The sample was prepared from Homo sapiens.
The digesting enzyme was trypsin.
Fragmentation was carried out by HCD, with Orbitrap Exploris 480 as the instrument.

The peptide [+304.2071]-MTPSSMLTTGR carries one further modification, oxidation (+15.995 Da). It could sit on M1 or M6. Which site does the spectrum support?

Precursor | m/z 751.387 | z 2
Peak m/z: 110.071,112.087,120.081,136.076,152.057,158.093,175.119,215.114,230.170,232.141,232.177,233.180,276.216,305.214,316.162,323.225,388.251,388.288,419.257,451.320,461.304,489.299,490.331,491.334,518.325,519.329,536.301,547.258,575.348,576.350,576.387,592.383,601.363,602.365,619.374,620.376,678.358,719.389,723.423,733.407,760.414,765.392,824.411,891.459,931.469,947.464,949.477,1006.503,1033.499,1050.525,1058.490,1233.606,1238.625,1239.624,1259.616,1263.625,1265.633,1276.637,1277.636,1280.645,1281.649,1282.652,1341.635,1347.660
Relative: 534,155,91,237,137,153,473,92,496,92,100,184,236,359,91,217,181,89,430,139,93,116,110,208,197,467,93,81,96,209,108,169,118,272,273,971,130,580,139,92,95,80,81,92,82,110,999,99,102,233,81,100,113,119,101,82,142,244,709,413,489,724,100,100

Take y6 at 678.358, b5 at 824.411 and y9 at 949.477: this evidence fits M1 and not M6. [+304.2071]-M[+15.9949]TPSSMLTTGR, modified at M1.

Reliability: 0.99
Interpreted peaks: 112.087 imm(R-NH3), 158.093 y1-NH3, 175.119 y1, 215.114 y2-NH3, 232.141 y2, 305.214 cleaved tag, 316.162 y3-NH3, 489.299 b2-CH4SO, 678.358 y6, 719.389 precursor-CH4SO++, 760.414 b5-CH4SO, 765.392 y7, 824.411 b5, 891.459 b6-CH4SO, 931.469 y9-H2O, 949.477 y9, 1033.499 y10-NH3, 1050.525 y10